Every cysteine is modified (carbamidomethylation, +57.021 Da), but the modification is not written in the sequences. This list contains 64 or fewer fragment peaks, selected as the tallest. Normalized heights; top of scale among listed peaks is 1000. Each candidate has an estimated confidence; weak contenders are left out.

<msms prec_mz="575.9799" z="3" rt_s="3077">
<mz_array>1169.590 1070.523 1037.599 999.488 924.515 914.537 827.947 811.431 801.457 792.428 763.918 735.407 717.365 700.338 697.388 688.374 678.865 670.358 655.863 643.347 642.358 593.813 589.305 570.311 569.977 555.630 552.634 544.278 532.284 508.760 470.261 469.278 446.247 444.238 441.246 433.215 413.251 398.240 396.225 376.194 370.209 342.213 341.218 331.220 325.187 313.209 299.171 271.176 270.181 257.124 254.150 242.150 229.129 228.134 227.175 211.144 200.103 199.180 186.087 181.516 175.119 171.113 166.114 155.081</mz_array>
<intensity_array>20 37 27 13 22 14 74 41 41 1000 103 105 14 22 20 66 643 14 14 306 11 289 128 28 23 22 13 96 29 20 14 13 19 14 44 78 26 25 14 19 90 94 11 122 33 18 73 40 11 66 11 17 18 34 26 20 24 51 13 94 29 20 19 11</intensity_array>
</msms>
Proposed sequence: AAGGLAVVAEAVAAEDRR (prob. 99%)
Modifications: none
Formula: C72H124N24O25
Monoisotopic mass: 1724.9169 Da
Share of listed intensity explained: 80%
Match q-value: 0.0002
From protein: Nucleotide exchange factor Fes1 domain-containing protein (CHLRE_09g397512v5, A0A2K3DEQ0)
Peak annotations: 175.119 y1, 331.220 y2, 166.114 y2++, 446.247 y3, 717.365 y6, 444.238 y8++, 508.760 y9++, 544.278 y10++, 593.813 y11++, 643.347 y12++, 678.865 y13++, 735.407 y14++, 763.918 y15++, 792.428 y16++, 827.947 y17++, 200.103 b3, 257.124 b4, 370.209 b5, 441.246 b6, 313.209 y2-H2O, 700.338 y6-NH3, 999.488 y9-NH3, 1070.523 y10-NH3, 1169.590 y11-NH3, 670.358 y13-NH3++, 229.129 a4, 342.213 a5, 413.251 a6, 569.977 parent-H2O+++, 171.113 int(GL), 186.087 int(AGG), 228.134 int(GGL), 242.150 int(GLA), 270.181 int(AVV), 299.171 int(AGGL), 341.218 int(GLAV), 570.311 parent-H2O+++ M+1
Likely also present: IITSPGGNALLVGVGGSGR (3+, m/z 575.66): 227.175 b2, 376.194 y4, 433.215 y5, 532.284 y6, 589.305 y7, 688.374 y8, 801.457 y9, 811.431 b9, 914.537 y10, 924.515 b10, 1037.599 b11

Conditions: The material is from Chlamydomonas reinhardtii. Experimental condition: strain: CC-4422 (dhc1b-3, mt+); genotype: dhc1b-3 temperature-sensitive dynein-2 heavy chain mutant; material: cilia; treatment: 34 °C for 10 hours, in situ DSSO cross-linking; medium: Tris-acetate-phosphate (TAP); extract: DSSO cross-linked peptides, size exclusion chromatography fraction; fraction: SEC C4. Enzyme used for proteolysis: trypsin. Acquisition instrument: Orbitrap Eclipse.